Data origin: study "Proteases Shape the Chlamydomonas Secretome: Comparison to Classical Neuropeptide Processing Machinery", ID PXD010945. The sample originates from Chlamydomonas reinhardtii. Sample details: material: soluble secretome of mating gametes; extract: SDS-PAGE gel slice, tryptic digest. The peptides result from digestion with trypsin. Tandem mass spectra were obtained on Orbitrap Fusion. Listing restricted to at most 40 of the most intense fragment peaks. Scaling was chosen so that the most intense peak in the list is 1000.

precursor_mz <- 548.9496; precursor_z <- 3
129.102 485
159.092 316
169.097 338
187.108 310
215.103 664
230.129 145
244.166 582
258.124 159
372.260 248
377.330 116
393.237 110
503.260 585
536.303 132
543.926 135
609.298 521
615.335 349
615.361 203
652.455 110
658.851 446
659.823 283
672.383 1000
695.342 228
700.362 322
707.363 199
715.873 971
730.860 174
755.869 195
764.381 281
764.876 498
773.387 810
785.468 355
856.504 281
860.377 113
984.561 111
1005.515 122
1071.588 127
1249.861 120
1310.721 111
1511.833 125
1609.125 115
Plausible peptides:
1) VDNSGTSQALGGWKPK - firm
Modified residues: none; Chemical formula: C71H113N21O24; Theoretical neutral mass: 1643.8267 Da; Error: +0.1 ppm; Bond coverage: 12 of 15; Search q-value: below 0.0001; Species: Chlamydomonas reinhardtii; Precursor neutral mass: 1643.827 Da; Residues whose order the peaks leave open: G5-T6, G12-W13, P15-K16
Identified fragments:
y1-H2O+: 129.102
immonium W: 159.092
a2+: 187.108
b2+: 215.103
y2+: 244.166
y3+: 372.260
y7++: 393.237
y10++: 536.303
y12++: 615.335
y5+: 615.361
y13++: 658.851
y6+: 672.383
y14-NH3++: 707.363
y14++: 715.873
y15-H2O++: 764.381
y15-NH3++: 764.876
y15++: 773.387
y7+: 785.468
y8+: 856.504
b9+: 860.377
y9+: 984.561
y10+: 1071.588